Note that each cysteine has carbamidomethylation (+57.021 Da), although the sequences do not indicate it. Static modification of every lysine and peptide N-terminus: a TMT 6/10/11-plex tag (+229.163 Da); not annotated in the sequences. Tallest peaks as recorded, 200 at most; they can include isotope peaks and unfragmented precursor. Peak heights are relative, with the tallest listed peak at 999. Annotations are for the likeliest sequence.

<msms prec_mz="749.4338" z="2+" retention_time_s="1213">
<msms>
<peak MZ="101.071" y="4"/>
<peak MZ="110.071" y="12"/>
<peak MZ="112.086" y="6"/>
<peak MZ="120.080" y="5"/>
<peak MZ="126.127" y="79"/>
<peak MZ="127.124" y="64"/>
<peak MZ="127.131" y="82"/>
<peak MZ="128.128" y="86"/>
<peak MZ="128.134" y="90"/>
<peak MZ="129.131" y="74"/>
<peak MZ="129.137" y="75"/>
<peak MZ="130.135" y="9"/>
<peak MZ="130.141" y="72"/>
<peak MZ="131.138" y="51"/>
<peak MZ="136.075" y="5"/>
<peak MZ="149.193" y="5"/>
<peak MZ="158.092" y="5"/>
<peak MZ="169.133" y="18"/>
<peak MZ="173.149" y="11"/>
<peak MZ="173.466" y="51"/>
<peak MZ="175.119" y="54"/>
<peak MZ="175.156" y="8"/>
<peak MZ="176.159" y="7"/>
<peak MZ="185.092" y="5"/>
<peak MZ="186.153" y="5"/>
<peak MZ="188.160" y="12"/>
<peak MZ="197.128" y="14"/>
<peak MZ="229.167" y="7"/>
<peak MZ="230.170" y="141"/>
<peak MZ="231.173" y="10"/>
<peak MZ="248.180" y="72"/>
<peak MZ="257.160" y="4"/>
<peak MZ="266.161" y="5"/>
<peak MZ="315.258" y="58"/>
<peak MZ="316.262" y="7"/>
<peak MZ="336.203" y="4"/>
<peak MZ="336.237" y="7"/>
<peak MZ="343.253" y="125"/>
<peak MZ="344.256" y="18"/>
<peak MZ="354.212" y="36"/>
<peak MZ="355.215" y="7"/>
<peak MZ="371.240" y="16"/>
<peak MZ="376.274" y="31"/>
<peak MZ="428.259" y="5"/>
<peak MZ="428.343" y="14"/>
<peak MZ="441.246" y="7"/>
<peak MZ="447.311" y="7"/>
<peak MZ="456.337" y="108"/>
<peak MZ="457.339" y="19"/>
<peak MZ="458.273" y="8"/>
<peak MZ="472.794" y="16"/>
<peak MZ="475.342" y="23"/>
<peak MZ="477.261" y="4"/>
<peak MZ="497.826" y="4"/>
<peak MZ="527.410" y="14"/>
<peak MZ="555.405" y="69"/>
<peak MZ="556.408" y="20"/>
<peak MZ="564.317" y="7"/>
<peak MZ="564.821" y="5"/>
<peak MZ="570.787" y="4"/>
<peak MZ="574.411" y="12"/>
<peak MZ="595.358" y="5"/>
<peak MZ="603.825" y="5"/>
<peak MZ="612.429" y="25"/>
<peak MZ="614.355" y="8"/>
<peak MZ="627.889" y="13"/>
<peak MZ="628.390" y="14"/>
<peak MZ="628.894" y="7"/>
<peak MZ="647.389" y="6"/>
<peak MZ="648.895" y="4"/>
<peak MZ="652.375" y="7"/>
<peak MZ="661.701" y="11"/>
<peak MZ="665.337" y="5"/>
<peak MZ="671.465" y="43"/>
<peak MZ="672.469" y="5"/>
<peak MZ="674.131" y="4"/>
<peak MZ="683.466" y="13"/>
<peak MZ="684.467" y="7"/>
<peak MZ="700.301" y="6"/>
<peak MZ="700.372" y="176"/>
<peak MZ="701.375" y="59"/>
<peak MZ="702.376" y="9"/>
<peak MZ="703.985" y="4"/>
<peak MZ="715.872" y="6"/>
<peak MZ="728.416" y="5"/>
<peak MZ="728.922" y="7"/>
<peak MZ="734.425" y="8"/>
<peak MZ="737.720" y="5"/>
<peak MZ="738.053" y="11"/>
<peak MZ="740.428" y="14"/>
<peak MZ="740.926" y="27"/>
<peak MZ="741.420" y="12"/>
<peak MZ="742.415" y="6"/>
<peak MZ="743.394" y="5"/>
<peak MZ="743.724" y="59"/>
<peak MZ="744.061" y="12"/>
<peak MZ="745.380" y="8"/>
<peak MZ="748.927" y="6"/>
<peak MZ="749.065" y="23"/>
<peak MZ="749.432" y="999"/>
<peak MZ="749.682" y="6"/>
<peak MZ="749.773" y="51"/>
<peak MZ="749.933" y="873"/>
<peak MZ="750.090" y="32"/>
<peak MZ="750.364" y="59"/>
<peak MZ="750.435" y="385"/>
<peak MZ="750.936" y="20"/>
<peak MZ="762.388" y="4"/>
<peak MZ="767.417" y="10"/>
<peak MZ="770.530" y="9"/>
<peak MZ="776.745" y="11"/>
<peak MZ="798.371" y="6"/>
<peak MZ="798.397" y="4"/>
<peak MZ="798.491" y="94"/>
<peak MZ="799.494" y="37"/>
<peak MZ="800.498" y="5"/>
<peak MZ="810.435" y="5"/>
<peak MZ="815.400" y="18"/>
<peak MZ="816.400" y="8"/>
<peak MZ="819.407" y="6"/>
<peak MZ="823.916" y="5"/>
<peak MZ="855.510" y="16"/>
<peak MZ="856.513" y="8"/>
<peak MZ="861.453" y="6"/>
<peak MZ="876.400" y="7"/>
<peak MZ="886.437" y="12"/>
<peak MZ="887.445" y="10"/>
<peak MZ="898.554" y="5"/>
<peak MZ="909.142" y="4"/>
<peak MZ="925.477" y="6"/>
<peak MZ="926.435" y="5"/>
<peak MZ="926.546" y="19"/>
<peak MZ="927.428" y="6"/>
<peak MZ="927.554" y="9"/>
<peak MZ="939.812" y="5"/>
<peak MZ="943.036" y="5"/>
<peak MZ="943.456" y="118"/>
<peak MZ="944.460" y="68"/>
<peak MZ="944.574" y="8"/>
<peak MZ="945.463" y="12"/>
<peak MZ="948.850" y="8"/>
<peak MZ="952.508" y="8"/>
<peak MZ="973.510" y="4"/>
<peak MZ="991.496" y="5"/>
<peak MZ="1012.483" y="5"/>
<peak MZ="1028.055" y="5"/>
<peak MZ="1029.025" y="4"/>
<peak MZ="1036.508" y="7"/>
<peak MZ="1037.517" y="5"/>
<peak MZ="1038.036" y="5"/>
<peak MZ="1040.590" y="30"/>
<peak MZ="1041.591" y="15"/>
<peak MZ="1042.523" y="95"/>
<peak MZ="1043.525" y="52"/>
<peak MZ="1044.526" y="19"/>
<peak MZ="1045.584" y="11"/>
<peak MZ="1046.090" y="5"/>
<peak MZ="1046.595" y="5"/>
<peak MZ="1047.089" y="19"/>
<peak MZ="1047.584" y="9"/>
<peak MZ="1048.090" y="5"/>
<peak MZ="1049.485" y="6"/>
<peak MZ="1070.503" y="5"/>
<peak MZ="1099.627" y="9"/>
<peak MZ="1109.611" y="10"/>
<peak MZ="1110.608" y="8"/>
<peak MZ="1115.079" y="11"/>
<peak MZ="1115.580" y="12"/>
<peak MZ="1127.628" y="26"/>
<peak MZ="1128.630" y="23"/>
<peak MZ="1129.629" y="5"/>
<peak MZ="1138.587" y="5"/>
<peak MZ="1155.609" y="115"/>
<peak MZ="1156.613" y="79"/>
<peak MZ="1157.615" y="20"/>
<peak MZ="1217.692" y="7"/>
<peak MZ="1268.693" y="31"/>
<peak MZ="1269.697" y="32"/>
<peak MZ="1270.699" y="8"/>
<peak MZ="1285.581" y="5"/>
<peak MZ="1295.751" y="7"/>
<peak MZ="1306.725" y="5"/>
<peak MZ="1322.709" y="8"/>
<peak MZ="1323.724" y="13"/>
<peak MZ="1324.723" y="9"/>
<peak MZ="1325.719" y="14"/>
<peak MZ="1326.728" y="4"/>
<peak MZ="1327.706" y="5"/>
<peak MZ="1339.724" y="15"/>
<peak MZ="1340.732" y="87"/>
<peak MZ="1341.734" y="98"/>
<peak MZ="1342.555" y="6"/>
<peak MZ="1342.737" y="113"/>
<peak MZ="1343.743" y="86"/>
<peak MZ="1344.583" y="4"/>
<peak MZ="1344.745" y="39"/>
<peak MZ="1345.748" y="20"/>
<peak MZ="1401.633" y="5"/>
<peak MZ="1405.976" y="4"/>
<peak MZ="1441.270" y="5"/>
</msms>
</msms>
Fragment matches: y1 +R (175.119) | y3 +PV (371.240) | y4 +S (458.273) | y7 +GAN (700.372) | y8 +D (815.400) | y9 +A (886.437) | y10 +G (943.456) | y11 +V (1042.523) | y12 +L (1155.609) | b1 +L (343.253) | b2 +L (456.337) | b3 +V (555.405) | b4 +G (612.429) | b5 +A (683.466) | b6 +D (798.491) | b7 +G (855.510) | b8 +A (926.546) | b9 +N (1040.590) | b10 +S (1127.628) | y1-NH3 (158.092) | y2-NH3 (257.160) | y3-NH3 (354.212) | y4-NH3 (441.246) | y8-NH3 (798.371) | y10-NH3 (926.435) | y12-NH3 (1138.587) | b10-H2O (1109.611) | b12-NH3 (1306.725) | a1 (315.258) | a2 (428.343) | a3 (527.410) | a8 (898.554) | a10 (1099.627) | parent-H2O 2+ (740.428) | parent-NH3 2+ (740.926) | parent 2+ (749.432) | internal PV-CO (169.133) | internal SP (185.092) | internal PV (197.128) | immonium R-NH3 (112.086) | tag ion (230.170) | tag reporter (126.127) | tag reporter (127.124) | tag reporter (127.131) | tag reporter (128.128) | tag reporter (128.134) | tag reporter (129.131) | tag reporter (129.137) | tag reporter (130.135) | tag reporter (130.141) | tag reporter (131.138) | tag ion isotope (231.173) | a1 isotope (316.262) | b1 isotope (344.256) | y3-NH3 isotope (355.215) | b2 isotope (457.339) | b3 isotope (556.408) | b5 isotope (684.467) | y7 isotope (701.375) | y7 2nd isotope (702.376) | parent 2+ isotope (749.933) | parent 2+ 2nd isotope (750.435) | parent 2+ 3rd isotope (750.936) | b6 isotope (799.494) | b6 2nd isotope (800.498) | y8 isotope (816.400) | b7 isotope (856.513) | y9 isotope (887.445) | b8 isotope (927.554) | y10 isotope (944.460) | y10 2nd isotope (945.463) | b9 isotope (1041.591) | y11 isotope (1043.525) | y11 2nd isotope (1044.526) | b10-H2O isotope (1110.608) | b10 isotope (1128.630) | b10 2nd isotope (1129.629) | y12 isotope (1156.613) | y12 2nd isotope (1157.615)
Peptide: LLVGADGANSPVR
Chance of being right: 99%
Modifications: only the fixed ones; Monoisotopic mass: 1496.8514 Da; Precursor error: +1.1 ppm; Share of listed intensity explained: 75%; Source protein: Ubiquinone biosynthesis monooxygenase-like protein (CTHT_0057100, G0SCG2); Order taken from the database: P11-V12

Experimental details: The sample under study is from Thermochaetoides thermophila. Sample details: strain: CGMCC 3.17990; material: mycelium; medium: CCM medium; time: 3 days growth; temperature: 30, 50 and 55 °C mixed in one TMT set; fraction: 13. Cleaved with trypsin. Mass spectrometer: Q Exactive Plus. Fragmentation method: HCD.